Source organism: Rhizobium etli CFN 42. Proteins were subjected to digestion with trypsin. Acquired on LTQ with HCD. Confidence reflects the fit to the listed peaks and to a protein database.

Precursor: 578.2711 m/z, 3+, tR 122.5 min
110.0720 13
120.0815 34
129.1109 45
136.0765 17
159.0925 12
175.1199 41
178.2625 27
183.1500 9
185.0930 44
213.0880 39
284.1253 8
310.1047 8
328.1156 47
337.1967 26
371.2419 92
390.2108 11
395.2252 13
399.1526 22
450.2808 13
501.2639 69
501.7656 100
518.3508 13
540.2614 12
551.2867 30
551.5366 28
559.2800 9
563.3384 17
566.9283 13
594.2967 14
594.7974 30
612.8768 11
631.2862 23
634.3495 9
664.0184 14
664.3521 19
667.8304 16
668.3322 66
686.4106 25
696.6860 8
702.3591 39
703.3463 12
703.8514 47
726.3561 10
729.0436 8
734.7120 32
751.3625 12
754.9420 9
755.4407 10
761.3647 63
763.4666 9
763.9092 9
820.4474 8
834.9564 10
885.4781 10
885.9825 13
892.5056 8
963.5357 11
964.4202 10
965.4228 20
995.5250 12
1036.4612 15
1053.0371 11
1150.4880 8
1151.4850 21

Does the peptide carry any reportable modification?
No modification to report.

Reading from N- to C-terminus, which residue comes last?
The residue is arginine (R).

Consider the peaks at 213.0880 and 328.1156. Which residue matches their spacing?
Gap of 115.0276 observed, consistent with residue mass 115.0269 for aspartate (D).

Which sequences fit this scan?
1. DPDAFADPDRFDPVR [99%]

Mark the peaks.
y1 = 175.1199; y3 = 371.2419; y6 2+ = 395.2252; y8 2+ = 501.2639; y10 2+ = 594.2967; y11 2+ = 667.8304; y12 2+ = 703.3463; b2 = 213.0880; b3 = 328.1156; b4 = 399.1526; b3-H2O = 310.1047; a2 = 185.0930; int PDA = 284.1253; int PDRFD = 631.2862; imm F = 120.0815

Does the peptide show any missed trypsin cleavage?
1 missed: after R10.

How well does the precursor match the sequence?
A theoretical m/z of 578.2690 puts the error at +3.6 ppm.

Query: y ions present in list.
y1, y3, y6, y8, y10, y11 and y12.

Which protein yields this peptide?
Cytochrome P450 monooxygenase protein (RHE_PD00251, Q8KLD8), residues 337 to 351.